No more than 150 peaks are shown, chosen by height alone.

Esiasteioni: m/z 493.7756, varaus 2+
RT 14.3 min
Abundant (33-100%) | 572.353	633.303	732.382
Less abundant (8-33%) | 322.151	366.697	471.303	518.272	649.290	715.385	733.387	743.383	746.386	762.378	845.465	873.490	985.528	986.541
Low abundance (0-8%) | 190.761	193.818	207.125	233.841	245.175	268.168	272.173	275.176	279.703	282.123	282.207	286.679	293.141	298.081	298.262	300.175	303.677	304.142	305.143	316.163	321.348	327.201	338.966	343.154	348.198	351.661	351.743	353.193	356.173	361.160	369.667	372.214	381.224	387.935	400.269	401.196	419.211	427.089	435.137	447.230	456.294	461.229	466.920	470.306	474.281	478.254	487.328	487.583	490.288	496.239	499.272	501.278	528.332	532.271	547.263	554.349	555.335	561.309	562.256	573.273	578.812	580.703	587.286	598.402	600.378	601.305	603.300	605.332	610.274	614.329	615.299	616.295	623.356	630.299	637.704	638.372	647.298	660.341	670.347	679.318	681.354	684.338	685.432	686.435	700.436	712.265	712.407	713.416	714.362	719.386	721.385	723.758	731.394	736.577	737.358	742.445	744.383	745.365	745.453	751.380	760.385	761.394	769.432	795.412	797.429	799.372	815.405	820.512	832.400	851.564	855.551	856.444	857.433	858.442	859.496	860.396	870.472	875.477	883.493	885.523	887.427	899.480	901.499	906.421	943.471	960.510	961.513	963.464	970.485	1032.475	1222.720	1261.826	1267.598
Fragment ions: none made
Proposed sequence: no confident match
Measured neutral mass: 985.537 Da

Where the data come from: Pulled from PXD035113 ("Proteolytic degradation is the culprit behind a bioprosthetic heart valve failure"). Sample source (organism): Homo sapiens. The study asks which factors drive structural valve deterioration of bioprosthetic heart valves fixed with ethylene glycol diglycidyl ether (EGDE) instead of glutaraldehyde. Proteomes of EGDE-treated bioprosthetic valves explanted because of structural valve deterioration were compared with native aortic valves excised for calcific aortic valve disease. Cleaved with trypsin. Measured on maXis.